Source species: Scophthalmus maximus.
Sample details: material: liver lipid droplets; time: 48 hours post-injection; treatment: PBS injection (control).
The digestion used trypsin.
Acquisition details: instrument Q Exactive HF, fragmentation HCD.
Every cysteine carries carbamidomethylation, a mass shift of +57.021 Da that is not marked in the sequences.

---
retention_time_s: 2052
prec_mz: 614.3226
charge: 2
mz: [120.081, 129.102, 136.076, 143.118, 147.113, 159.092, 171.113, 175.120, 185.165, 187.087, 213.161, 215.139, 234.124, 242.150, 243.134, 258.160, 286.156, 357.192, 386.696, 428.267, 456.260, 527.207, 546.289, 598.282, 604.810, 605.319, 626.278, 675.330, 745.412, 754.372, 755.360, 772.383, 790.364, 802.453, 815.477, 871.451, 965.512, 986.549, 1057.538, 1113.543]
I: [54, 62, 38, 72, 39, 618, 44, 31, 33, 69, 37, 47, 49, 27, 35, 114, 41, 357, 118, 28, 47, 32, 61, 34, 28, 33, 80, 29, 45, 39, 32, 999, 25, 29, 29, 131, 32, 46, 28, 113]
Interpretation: GLWVPEGENVK - 0.99
Precursor error: +0.9 ppm
Measured neutral mass: 1226.631 Da
Explained peaks: 129.102 y1-H2O, 143.118 a2, 147.113 y1, 159.092 immonium W, 171.113 b2, 258.160 int WV-CO, 286.156 int WV, 357.192 b3, 386.696 y7++, 428.267 a4, 456.260 b4, 527.207 int PEGEN, 546.289 y5, 605.319 p-H2O++, 626.278 int PEGENV, 675.330 y6, 754.372 y7-H2O, 755.360 y7-NH3, 772.383 y7, 871.451 y8, 1057.538 y9